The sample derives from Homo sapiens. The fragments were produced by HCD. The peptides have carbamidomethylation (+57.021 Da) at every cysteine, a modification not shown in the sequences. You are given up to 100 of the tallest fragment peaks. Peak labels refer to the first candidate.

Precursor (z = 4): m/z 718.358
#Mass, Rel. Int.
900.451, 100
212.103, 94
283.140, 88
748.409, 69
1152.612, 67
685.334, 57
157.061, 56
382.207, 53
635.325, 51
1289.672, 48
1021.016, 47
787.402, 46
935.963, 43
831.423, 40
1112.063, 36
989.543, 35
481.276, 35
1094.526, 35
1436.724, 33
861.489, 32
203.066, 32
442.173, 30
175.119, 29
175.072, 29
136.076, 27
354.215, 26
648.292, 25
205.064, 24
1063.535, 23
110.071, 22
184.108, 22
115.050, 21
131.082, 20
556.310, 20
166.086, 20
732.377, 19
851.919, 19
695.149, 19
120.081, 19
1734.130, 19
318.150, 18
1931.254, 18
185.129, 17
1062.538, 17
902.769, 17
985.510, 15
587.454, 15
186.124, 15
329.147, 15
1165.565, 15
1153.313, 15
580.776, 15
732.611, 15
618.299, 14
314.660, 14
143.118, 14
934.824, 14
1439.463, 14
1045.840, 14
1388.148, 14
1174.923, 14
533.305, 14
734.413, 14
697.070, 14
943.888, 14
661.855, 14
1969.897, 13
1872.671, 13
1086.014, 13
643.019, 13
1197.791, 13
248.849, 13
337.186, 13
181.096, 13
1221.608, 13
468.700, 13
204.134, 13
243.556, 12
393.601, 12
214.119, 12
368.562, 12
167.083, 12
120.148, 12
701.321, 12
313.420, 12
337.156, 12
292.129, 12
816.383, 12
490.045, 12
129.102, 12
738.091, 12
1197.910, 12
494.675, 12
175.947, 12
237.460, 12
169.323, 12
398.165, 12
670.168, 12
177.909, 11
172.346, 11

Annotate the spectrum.
y1+ +R 175.119, y5+ 635.325, y6+ +L 748.409, y7+ +I 861.489, y8+ +Q 989.543, y9+ +Y 1152.612, y10+ +H 1289.672, y11+ +F 1436.724, y12++ +H 787.402, y13++ +E 851.919, y14++ +P 900.451, y15++ +A 935.963, y17++ +GL 1021.016, y18++ +M[Oxidation] 1094.526, b2+ +SD 203.066, y5-NH3+ 618.299, y18-CH4SO++ 1062.538, y18-NH3++ 1086.014, a2+ 175.072, internal-PNA 283.140, internal-M[Oxidation]GL 318.150, internal-PNAV 382.207, internal-DPNA 398.165, internal-PNAVV 481.276, H immonium 110.071, F immonium 120.081, Y immonium 136.076

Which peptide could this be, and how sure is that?
* SDPNAVVM[Oxidation]GLAPEHFHYQILNQAFR (secure)

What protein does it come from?
Haloacid dehalogenase-like hydrolase domain-containing protein 2 (HDHD2, Q9H0R4), residues 108 to 132.

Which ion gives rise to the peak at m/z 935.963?
Assignment for m/z 935.963: y15++, i.e. the last 15 residues (APEHFHYQILNQAFR), charge 2+.